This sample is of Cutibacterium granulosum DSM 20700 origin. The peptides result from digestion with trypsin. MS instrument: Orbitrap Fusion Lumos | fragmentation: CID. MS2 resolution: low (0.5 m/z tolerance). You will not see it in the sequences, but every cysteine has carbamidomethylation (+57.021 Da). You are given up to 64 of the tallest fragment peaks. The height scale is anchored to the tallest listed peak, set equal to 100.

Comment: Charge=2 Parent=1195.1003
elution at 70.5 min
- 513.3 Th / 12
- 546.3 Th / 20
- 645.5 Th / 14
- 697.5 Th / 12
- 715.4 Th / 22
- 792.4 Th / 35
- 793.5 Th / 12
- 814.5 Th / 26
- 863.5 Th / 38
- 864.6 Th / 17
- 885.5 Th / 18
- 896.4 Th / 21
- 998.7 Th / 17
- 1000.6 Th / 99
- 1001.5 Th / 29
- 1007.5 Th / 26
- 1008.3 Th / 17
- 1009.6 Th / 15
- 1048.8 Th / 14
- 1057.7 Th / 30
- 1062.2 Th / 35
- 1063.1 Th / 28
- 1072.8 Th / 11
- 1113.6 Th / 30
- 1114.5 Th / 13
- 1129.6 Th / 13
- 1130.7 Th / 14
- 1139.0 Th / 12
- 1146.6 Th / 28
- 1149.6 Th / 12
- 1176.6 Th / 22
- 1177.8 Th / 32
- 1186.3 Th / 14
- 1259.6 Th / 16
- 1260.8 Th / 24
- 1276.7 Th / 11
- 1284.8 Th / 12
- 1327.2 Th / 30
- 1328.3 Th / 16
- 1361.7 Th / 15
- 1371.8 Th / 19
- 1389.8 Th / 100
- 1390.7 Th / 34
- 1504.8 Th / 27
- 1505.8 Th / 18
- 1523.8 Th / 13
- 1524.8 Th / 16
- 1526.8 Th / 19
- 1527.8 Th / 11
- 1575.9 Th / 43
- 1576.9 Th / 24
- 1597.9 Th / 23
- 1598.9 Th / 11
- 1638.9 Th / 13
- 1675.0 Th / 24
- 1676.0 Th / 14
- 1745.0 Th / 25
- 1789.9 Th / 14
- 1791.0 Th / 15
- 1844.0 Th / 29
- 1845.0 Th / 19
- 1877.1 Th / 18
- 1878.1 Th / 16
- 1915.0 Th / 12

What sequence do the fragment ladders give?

From precursor m/z 1195.1003 and charge 2+, the neutral mass comes to 2388.186 Da.

y ions in order from the C-terminus, measured from water plus a proton (19.018):
y? 546.3: +527.3 = an unassigned stretch
y? 645.5: +99.2 = V
y? 792.4: +146.9 = F
y? 863.5: +71.1 = A
y? 1000.6: +137.1 = H
y? 1113.6: +113.0 = L/I
y? 1260.8: +147.2 = F
y? 1389.8: +129.0 = E
y? 1504.8: +115.0 = D
y? 1575.9: +71.1 = A
y? 1675.0: +99.1 = V
y? 1789.9: +114.9 = D
y? 1877.1: +87.2 = S
Beyond the last y ion, up to the whole peptide (MH+): 512.1 = an unassigned stretch

Here is the b series, read from the N-terminus and starting from a proton (1.007):
b? 513.3: +512.3 = an unassigned stretch
b? 715.4: +202.1 = tentatively A + M, or D + S, or T + T, order unknown
b? 814.5: +99.1 = V
b? 885.5: +71.0 = A
b? 1129.6: +244.1 = tentatively D + E, or F + P, or L/I + M, or M(+15.99) + P, order unknown
b? 1276.7: +147.1 = F
b? 1526.8: +250.1 = tentatively H + L/I, or S + Y, order unknown
b? 1597.9: +71.1 = A
b? 1745.0: +147.1 = F
b? 1844.0: +99.0 = V
b? 1915.0: +71.0 = A
MH+ minus water minus the last b ion: 456.2 = an unassigned stretch

These steps get as far as [gap 512.3]SDVADEFLHAFVA[gap 456.2], leaving the gaps open. Mass does not tell L from I, so L stands for either.

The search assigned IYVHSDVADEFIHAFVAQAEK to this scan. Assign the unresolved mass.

512.3: IYVH, 512.275 by calculation
456.2: QAEK, 456.233 by calculation
Whole peptide: calculated 2388.175 Da, measured 2388.186.

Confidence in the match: almost certain, 99%
Ion assignments: {"y12": 1389.8, "y9": 1000.6, "y14": 1575.9, "y8": 863.5, "y7": 792.4, "y12 M+1": 1390.7, "y10": 1113.6, "y9 M+1": 1001.5, "b16": 1844.0, "y13": 1504.8, "y18^2": 1007.5, "b7": 814.5, "b15": 1745.0, "y15": 1675.0, "y11": 1260.8, "y14 M+1": 1576.9, "b14": 1597.9, "b6": 715.4, "y5": 546.3, "y12-H2O or b12-H2O": 1371.8, "b16 M+1": 1845.0, "b13": 1526.8, "y17": 1877.1, "y13 M+1": 1505.8, "b8": 885.5, "y8 M+1": 864.6, "y18-H2O^2": 998.7, "y17 M+1": 1878.1, "a12": 1361.7, "y16 M+1": 1791.0, "y16": 1789.9, "y15 M+1": 1676.0, "prec-H2O^2": 1186.3, "y6": 645.5, "y10 M+1": 1114.5, "b10": 1129.6, "y7 M+1": 793.5, "b4": 513.3, "b6-H2O": 697.5, "b17": 1915.0, "b11": 1276.7, "b14 M+1": 1598.9, "b13 M+1": 1527.8}